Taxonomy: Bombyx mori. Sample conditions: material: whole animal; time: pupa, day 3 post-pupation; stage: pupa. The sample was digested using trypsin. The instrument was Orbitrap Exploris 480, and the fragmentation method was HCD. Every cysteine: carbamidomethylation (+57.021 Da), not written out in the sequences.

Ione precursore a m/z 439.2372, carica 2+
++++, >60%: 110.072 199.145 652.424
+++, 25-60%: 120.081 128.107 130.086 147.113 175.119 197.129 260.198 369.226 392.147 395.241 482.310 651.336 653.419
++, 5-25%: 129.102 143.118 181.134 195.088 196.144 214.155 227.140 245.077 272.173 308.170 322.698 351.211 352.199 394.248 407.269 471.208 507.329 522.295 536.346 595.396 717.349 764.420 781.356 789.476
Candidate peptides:
#1 (+42.01)-ALEDFIK, 85%
Chemical formula: C41H64N8O13
Calculated monoisotopic mass: 876.4593 Da
Share of listed intensity explained: 36%
Source protein: Protein disulfide-isomerase (erp57, Q587N3)
Location: 459-465
Protein's organism: Bombyx mori
Measured neutral mass: 876.460 Da
Order not fixed by the main ion series: none
Matched peaks: 120.08 (F immonium), 129.10 (y1-H2O+), 130.09 (y1-NH3+), 147.11 (y1+), 199.15 (a2+), 227.14 (b2+), 260.20 (y2+), 392.15 (EDF internal), 407.27 (y3+), 471.21 (b4+), 522.30 (y4+), 651.34 (y5+), 764.42 (y6+)